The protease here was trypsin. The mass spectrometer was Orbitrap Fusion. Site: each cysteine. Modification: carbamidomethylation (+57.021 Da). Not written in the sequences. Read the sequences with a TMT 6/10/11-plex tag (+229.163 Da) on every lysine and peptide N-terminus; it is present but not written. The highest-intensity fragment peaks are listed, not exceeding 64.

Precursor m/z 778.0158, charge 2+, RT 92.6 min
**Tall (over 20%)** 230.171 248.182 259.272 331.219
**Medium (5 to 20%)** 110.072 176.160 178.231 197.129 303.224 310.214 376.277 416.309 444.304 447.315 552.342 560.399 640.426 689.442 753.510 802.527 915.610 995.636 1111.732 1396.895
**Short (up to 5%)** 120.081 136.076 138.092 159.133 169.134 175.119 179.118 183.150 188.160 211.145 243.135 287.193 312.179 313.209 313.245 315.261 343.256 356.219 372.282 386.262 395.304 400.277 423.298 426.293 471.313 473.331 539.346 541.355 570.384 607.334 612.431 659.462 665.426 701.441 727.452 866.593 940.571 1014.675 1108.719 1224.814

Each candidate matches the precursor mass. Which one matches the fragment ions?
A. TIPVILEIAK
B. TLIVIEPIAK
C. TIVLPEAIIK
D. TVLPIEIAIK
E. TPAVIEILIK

Option A: TIPVILEIAK. Series b and y, matched ions: 17 for A, 9 for B, 7 for C, 9 for D and 3 for E.

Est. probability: 99%
Assigned peaks: 230.171 tag ion | 303.224 a1 | 310.214 internal IPV | 331.219 b1 | 356.219 internal ILE | 376.277 y1 | 416.309 a2 | 423.298 internal IPVI | 426.293 b2-H2O | 444.304 b2 | 447.315 y2 | 541.355 b3 | 552.342 internal PVILE | 560.399 y3 | 612.431 a4 | 640.426 b4 | 665.426 internal PVILEI | 689.442 y4 | 753.510 b5 | 802.527 y5 | 866.593 b6 | 915.610 y6 | 995.636 b7 | 1014.675 y7 | 1108.719 b8 | 1111.732 y8 | 1224.814 y9